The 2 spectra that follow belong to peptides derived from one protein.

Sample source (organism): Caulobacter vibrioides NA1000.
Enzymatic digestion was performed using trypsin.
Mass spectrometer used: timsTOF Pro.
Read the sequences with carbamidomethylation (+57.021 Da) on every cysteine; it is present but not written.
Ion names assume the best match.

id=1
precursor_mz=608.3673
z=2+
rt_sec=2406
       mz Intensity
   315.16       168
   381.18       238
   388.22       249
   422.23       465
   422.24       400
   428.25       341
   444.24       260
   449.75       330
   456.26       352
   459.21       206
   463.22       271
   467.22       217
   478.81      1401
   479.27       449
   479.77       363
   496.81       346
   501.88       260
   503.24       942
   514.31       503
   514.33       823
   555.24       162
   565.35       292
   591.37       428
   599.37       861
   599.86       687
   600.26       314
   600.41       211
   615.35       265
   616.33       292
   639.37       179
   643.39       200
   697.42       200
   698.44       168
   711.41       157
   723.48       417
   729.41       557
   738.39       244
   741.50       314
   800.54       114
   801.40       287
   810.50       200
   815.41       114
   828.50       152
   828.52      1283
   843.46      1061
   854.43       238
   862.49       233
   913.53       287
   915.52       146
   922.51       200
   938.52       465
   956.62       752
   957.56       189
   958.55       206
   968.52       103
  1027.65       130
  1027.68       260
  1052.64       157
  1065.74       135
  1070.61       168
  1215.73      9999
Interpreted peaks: internal AKD (315.16) | b_4 (388.22) | b_8++ (422.23) | internal AKDI (428.25) | y_8++ (478.81) | b_5 (503.24) | y_9++ (514.33) | precursor-NH3++ (599.86) | y_5 (600.41) | b_6 (616.33) | b_7-H2O (711.41) | b_7 (729.41) | y_7-H2O (810.50) | y_7 (828.52) | b_8 (843.46) | b_9-H2O (938.52) | y_8 (956.62) | y_9 (1027.65) | precursor (1215.73)
Match: STAKDILNLIK
ID confidence: near certain, 99%

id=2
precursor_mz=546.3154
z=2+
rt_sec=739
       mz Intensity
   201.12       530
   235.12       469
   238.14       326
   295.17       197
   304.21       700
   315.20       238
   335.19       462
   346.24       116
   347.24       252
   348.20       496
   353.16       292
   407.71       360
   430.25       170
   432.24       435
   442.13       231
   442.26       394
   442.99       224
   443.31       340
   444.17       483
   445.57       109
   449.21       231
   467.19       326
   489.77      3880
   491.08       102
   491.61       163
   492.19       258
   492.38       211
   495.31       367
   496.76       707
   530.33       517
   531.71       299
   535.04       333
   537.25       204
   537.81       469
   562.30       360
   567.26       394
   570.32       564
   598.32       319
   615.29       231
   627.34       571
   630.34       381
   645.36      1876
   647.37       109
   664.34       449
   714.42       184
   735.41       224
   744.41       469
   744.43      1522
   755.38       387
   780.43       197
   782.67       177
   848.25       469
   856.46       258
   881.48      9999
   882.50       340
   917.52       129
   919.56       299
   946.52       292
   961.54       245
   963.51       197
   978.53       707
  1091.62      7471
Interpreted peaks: y_2-NH3 (201.12) | internal PH (235.12) | y_3 (346.24) | b_3 (348.20) | y_8-H2O++ (432.24) | y_4 (443.31) | internal PHVD (449.21) | y_9++ (489.77) | y_5 (530.33) | precursor-NH3++ (537.81) | b_5 (562.30) | y_6-H2O (627.34) | y_6 (645.36) | y_7 (744.43) | b_8-H2O (856.46) | y_8 (881.48) | y_9 (978.53) | precursor (1091.62)
Match: IPHVDSPKAK
ID confidence: near certain, 99%

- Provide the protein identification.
  Glutamine synthetase (glnA, A0A0H3C9D7).

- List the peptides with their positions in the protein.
  STAKDILNLIK (2-12), IPHVDSPKAK (346-355).

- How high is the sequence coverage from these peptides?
  21 out of 469 residues (4%).